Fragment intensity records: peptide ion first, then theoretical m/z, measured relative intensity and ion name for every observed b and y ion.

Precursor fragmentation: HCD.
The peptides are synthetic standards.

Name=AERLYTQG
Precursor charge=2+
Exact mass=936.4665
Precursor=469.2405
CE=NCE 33
|| mass || Relative intensity || assignment ||
|| 201.087 || 8.00 || b2 ||
|| 204.098 || 12.00 || y2 ||
|| 305.146 || 5.00 || y3 ||
|| 317.171 || 2.00 || b5++ ||
|| 357.188 || 43.99 || b3 ||
|| 367.695 || 10.00 || b6++ ||
|| 470.272 || 37.99 || b4 ||
|| 581.293 || 3.00 || y5 ||
|| 633.336 || 100.00 || b5 ||
|| 734.383 || 45.00 || b6 ||
|| 737.394 || 7.00 || y6 ||
|| 862.442 || 2.00 || b7 ||
|| 866.437 || 2.00 || y7 ||
END

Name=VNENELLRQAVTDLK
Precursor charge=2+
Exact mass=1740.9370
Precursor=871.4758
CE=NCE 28
|| mass || Relative intensity || assignment ||
|| 147.113 || 30.00 || y1 ||
|| 214.119 || 7.00 || b2 ||
|| 260.197 || 87.99 || y2 ||
|| 343.161 || 5.00 || b3 ||
|| 375.224 || 7.00 || y3 ||
|| 476.271 || 34.01 || y4 ||
|| 575.340 || 10.00 || y5 ||
|| 584.309 || 11.00 || b10++ ||
|| 633.844 || 8.00 || b11++ ||
|| 700.399 || 24.00 || y12++ ||
|| 741.881 || 10.00 || b13++ ||
|| 764.920 || 11.00 || y13++ ||
|| 821.942 || 9.00 || y14++ ||
|| 930.537 || 7.00 || y8 ||
|| 1096.575 || 6.00 || b9 ||
|| 1266.680 || 39.99 || b11 ||
|| 1367.728 || 9.00 || b12 ||
|| 1482.755 || 100.00 || b13 ||
|| 1595.839 || 8.00 || b14 ||
END

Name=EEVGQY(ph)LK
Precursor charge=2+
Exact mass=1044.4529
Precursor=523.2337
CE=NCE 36
|| mass || Relative intensity || assignment ||
|| 147.113 || 12.00 || y1 ||
|| 259.092 || 22.00 || b2 ||
|| 260.197 || 7.00 || y2 ||
|| 344.657 || 2.00 || y5++ ||
|| 394.191 || 2.00 || y6++ ||
|| 503.227 || 35.01 || y3 ||
|| 631.285 || 8.00 || y4 ||
|| 688.307 || 100.00 || y5 ||
|| 787.375 || 29.00 || y6 ||
END

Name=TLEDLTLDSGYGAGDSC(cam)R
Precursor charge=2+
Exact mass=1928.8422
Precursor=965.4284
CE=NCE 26
|| mass || Relative intensity || assignment ||
|| 175.119 || 5.00 || y1 ||
|| 215.139 || 30.00 || b2 ||
|| 335.150 || 5.00 || y2 ||
|| 344.182 || 12.00 || b3 ||
|| 422.182 || 20.00 || y3 ||
|| 459.209 || 37.01 || b4 ||
|| 537.209 || 7.00 || y4 ||
|| 572.293 || 27.00 || b5 ||
|| 594.230 || 36.01 || y5 ||
|| 665.267 || 15.00 || y6 ||
|| 673.340 || 26.00 || b6 ||
|| 722.289 || 68.02 || y7 ||
|| 736.328 || 3.00 || y14++ ||
|| 786.424 || 11.00 || b7 ||
|| 793.841 || 2.00 || y15++ ||
|| 858.362 || 12.00 || y16++ ||
|| 885.352 || 27.00 || y8 ||
|| 901.451 || 18.01 || b8 ||
|| 942.373 || 50.98 || y9 ||
|| 988.483 || 7.00 || b9 ||
|| 1029.405 || 64.01 || y10 ||
|| 1045.505 || 5.00 || b10 ||
|| 1144.432 || 100.00 || y11 ||
|| 1208.568 || 7.00 || b11 ||
|| 1257.516 || 60.01 || y12 ||
|| 1265.590 || 2.00 || b12 ||
|| 1336.627 || 3.00 || b13 ||
|| 1358.564 || 52.00 || y13 ||
|| 1471.648 || 7.00 || y14 ||
|| 1586.675 || 9.00 || y15 ||
|| 1715.718 || 1.00 || y16 ||
END

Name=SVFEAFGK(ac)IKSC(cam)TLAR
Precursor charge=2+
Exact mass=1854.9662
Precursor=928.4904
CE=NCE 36
|| mass || Relative intensity || assignment ||
|| 175.119 || 39.99 || y1 ||
|| 187.108 || 32.01 || b2 ||
|| 334.176 || 38.99 || b3 ||
|| 463.219 || 6.00 || b4 ||
|| 534.256 || 8.00 || b5 ||
|| 588.332 || 8.00 || y10++ ||
|| 620.318 || 8.00 || y5 ||
|| 661.866 || 15.00 || y11++ ||
|| 697.385 || 9.00 || y12++ ||
|| 707.350 || 45.00 || y6 ||
|| 835.445 || 74.02 || y7 ||
|| 948.530 || 58.98 || y8 ||
|| 1118.635 || 22.00 || y9 ||
|| 1175.656 || 100.00 || y10 ||
|| 1322.725 || 60.01 || y11 ||
|| 1393.762 || 43.99 || y12 ||
|| 1522.805 || 23.00 || y13 ||
|| 1669.873 || 8.00 || y14 ||
END

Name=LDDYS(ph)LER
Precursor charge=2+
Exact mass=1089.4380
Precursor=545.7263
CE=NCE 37
|| mass || Relative intensity || assignment ||
|| 175.119 || 100.00 || y1 ||
|| 229.118 || 62.01 || b2 ||
|| 304.162 || 17.00 || y2 ||
|| 344.145 || 21.00 || b3 ||
|| 417.246 || 26.00 || y3 ||
|| 977.361 || 8.00 || y7 ||
END

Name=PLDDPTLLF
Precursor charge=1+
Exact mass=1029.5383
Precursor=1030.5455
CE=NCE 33
|| mass || Relative intensity || assignment ||
|| 211.144 || 9.00 || b2 ||
|| 279.170 || 3.00 || y2 ||
|| 326.171 || 18.99 || b3 ||
|| 392.254 || 2.00 || y3 ||
|| 441.198 || 100.00 || b4 ||
|| 538.251 || 7.00 || b5 ||
|| 590.355 || 14.00 || y5 ||
|| 639.298 || 21.00 || b6 ||
|| 752.383 || 33.01 || b7 ||
|| 865.467 || 12.00 || b8 ||
END

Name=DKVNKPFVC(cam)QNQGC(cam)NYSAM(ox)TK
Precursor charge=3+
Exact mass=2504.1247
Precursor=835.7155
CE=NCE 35
|| mass || Relative intensity || assignment ||
|| 147.113 || 40.67 || y1 ||
|| 244.129 || 94.92 || b2 ||
|| 248.160 || 66.11 || y2 ||
|| 343.198 || 84.77 || b3 ||
|| 395.196 || 69.48 || y3 ||
|| 457.241 || 30.52 || b4 ||
|| 464.766 || 8.47 || b8++ ||
|| 466.233 || 50.83 || y4 ||
|| 544.781 || 6.78 || b9++ ||
|| 553.265 || 100.00 || y5 ||
|| 585.336 || 55.91 || b5 ||
|| 608.811 || 8.47 || b10++ ||
|| 665.832 || 13.56 || b11++ ||
|| 716.328 || 44.07 || y6 ||
|| 729.862 || 5.08 || b12++ ||
|| 829.457 || 18.64 || b7 ||
|| 830.371 || 38.99 || y7 ||
|| 838.388 || 5.08 || b14++ ||
|| 928.525 || 38.99 || b8 ||
|| 990.402 || 23.73 || y8 ||
|| 1047.423 || 72.90 || y9 ||
|| 1088.556 || 13.56 || b9 ||
|| 1175.482 || 6.78 || y10 ||
|| 1216.614 || 6.78 || b10 ||
END

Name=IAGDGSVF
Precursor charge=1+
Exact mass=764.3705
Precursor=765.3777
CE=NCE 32
|| mass || Relative intensity || assignment ||
|| 166.086 || 38.89 || y1 ||
|| 185.128 || 97.75 || b2 ||
|| 242.150 || 47.78 || b3 ||
|| 265.155 || 92.24 || y2 ||
|| 357.177 || 34.45 || b4 ||
|| 414.198 || 55.57 || b5 ||
|| 501.230 || 54.44 || b6 ||
|| 581.257 || 100.00 || y6 ||
|| 600.299 || 33.33 || b7 ||
END